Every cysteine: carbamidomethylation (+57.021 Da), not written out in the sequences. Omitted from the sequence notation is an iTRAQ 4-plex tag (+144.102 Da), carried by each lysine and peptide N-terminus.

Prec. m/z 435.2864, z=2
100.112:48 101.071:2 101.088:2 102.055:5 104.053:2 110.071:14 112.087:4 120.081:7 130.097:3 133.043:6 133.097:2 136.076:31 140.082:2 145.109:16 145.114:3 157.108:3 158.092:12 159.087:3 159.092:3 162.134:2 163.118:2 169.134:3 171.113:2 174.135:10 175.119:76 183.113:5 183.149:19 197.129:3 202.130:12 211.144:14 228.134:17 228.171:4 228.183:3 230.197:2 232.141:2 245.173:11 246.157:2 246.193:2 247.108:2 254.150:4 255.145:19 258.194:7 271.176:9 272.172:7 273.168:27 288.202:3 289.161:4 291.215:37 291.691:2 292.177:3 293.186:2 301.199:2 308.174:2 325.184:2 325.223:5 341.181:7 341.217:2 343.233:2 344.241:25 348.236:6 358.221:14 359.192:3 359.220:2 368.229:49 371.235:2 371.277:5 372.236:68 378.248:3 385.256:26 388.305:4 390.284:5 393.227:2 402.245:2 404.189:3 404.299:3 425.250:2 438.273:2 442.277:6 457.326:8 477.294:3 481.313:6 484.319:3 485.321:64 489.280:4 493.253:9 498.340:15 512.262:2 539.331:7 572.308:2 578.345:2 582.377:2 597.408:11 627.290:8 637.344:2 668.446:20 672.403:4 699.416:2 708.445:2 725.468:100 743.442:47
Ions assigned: 175.119 (y1+ +R), 288.202 (y2+ +I), 385.256 (y3+ +P), 498.340 (y4+ +L), 597.408 (y5+ +V), 668.446 (y6+ +A), 202.130 (b1+ +G), 273.168 (b2+ +A), 372.236 (b3+ +V), 485.321 (b4+ +L), 582.377 (b5+ +P), 157.108 (y1-H2O+), 158.092 (y1-NH3+), 271.176 (y2-NH3+), 368.229 (y3-NH3+), 481.313 (y4-NH3+), 174.135 (a1+), 245.173 (a2+), 344.241 (a3+), 457.326 (a4+), 171.113 (int. AV), 183.149 (int. LP-CO), 211.144 (int. LP), 112.087 (imm(R-NH3)), 145.109 (tag ion)
Match: GAVLPIR
Probability correct: 99%
Mods: only the fixed ones | Elemental formula: C37[13C]3H72N11[15N]O9 | Calculated mass: 868.5616 Da | Backbone bonds with an ion: 6 of 6 | Protein's organism: Mus musculus

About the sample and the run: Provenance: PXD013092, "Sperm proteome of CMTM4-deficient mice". Source organism: Mus musculus. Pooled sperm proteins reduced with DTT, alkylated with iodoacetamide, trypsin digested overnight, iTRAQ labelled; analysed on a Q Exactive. The sample: material: sperm; itraq mix: Cmtm4 knockout and wild type. Proteolysis: trypsin. Data acquired on Q Exactive.